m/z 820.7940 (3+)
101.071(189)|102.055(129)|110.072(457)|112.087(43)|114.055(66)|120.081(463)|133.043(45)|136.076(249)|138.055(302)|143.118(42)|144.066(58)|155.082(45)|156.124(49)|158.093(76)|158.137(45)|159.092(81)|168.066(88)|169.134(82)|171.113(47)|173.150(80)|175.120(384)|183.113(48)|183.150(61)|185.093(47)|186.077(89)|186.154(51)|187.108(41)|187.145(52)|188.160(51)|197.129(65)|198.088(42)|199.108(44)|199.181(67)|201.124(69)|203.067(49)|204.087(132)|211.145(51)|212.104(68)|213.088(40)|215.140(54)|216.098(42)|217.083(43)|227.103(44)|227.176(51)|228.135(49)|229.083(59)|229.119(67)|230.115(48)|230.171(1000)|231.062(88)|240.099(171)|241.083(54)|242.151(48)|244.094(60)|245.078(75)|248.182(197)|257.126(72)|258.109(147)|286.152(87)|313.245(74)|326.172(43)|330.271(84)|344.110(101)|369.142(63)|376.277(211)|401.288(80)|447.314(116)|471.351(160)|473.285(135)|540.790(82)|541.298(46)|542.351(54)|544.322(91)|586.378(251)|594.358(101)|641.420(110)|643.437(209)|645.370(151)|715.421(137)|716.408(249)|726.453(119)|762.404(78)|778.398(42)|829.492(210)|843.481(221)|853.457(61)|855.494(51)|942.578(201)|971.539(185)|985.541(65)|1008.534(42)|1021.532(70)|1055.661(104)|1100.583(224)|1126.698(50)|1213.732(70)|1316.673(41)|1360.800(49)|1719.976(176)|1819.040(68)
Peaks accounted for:
m/z 101.07: imm(Q)
m/z 102.06: imm(E)
m/z 112.09: imm(R-NH3)
m/z 120.08: imm(F)
m/z 158.09: y1-NH3
m/z 175.12: y1
m/z 212.10: int(TAG-H2O)
m/z 227.18: b2-H2O(2+)
m/z 230.12: int(TAG)
m/z 230.17: tag ion
m/z 242.15: int(AGL)
m/z 286.15: y2-NH3
m/z 330.27: a1
m/z 471.35: b2
m/z 473.29: y4
m/z 544.32: y5
m/z 586.38: b3
m/z 645.37: y6
m/z 715.42: b4
m/z 716.41: y7
m/z 829.49: y8
m/z 843.48: b5
m/z 942.58: y9
m/z 971.54: b6
m/z 985.54: b16-H2O(2+)
m/z 1055.66: y10
m/z 1100.58: b7
m/z 1126.70: y11
m/z 1213.73: y12
m/z 1316.67: b9-H2O
m/z 1360.80: y13
ID: K[TMT6plex]LDEQQEFSAIILATAGLQR 98%
Modified residues: a TMT 6/10/11-plex tag on K1; Chemical formula: C106[13C]4H183N28[15N]O34; Calculated monoisotopic mass: 2459.3587 Da; Mass error: +0.6 ppm; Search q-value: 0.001; Protein's organism: Homo sapiens; Precursor neutral mass: 2459.360 Da

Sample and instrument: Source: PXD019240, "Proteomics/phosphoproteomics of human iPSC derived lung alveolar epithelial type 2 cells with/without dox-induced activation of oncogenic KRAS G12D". Sample origin: Homo sapiens. The digesting enzyme was trypsin. Spectrometer: Q Exactive HF-X. The software merged each recognised isotope cluster into one peak at charge 1.